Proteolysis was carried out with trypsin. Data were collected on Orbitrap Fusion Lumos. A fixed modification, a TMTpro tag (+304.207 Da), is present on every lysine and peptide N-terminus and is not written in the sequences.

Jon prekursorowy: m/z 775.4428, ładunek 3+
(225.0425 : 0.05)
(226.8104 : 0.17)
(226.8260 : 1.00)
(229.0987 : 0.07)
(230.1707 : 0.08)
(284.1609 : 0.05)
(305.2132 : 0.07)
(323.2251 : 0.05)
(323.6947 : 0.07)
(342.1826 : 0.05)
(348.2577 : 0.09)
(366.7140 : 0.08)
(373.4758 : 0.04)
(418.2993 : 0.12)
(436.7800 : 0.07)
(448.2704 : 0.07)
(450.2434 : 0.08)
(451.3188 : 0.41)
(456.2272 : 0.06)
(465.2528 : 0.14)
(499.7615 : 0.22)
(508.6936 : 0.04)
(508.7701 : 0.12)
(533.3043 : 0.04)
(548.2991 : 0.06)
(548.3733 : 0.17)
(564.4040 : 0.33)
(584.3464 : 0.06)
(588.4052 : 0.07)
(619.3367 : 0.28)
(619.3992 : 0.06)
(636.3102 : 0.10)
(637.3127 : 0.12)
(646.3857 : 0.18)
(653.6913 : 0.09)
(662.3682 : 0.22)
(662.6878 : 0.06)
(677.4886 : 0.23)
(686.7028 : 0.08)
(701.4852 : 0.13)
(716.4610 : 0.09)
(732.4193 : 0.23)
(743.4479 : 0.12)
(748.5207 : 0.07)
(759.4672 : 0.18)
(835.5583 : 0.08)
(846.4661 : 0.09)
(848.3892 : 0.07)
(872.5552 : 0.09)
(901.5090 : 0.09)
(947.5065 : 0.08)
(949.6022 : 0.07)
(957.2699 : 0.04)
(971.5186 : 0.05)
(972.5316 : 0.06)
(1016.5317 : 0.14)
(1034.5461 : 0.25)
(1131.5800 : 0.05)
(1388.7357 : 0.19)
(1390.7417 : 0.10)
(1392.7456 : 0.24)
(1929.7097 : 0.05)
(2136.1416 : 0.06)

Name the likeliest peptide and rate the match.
{"GGEAINTSPMLNSALLK": 0.99}

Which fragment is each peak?
451.32,y(1)
564.40,y(2)
677.49,y(3)
748.52,y(4)
835.56,y(5)
949.60,y(6)
548.30,b(3)
619.34,b(4)
732.42,b(5)
846.47,b(6)
947.51,b(7)
1034.55,b(8)
1016.53,b(8)-18
342.18,PML internal
456.23,PMLN internal
305.21,cleaved tag

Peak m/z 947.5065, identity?
Identity of m/z 947.5065: b(7) - the first 7 residues (GGEAINT), charge 1+.

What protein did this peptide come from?
Uncharacterized protein (Bd2534, Q6MK76), residues 513 to 529.

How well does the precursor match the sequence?
By calculation the m/z is 775.4428, which means an error of 0.0 ppm.

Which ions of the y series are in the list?
y1, y2, y3, y4, y5 and y6.